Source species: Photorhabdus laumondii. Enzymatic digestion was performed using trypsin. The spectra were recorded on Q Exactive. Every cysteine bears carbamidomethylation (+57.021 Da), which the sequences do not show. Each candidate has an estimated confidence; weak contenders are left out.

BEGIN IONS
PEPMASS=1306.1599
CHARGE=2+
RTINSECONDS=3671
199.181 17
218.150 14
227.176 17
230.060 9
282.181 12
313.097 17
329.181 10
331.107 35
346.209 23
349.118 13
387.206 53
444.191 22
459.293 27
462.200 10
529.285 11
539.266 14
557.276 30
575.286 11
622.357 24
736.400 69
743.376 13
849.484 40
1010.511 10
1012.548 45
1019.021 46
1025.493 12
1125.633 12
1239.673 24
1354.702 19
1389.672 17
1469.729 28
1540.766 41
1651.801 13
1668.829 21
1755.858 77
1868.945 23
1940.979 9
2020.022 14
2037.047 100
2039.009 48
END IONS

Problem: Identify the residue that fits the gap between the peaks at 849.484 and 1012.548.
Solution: Gap 163.064: tyrosine (Y), residue mass 163.063.

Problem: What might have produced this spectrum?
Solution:
#1 LICSTPALSQADDNLYINYLQAK, secure, 99%

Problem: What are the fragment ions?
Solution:
218.150: y2
346.209: y3
459.293: y4
622.357: y5
736.400: y6
849.484: y7
1012.548: y8
1125.633: y9
1239.673: y10
1354.702: y11
1469.729: y12
1540.766: y13
1668.829: y14
1755.858: y15
1868.945: y16
2037.047: y18
1019.021: y18(2+)
227.176: b2
387.206: b3
575.286: b5
743.376: b7
329.181: y3-NH3
1651.801: y14-NH3
2020.022: y18-NH3
1010.511: y18-NH3(2+)
557.276: b5-H2O
199.181: a2
282.181: int(PAL)
331.107: int(CST-H2O)
349.118: int(CST)
462.200: int(ICST)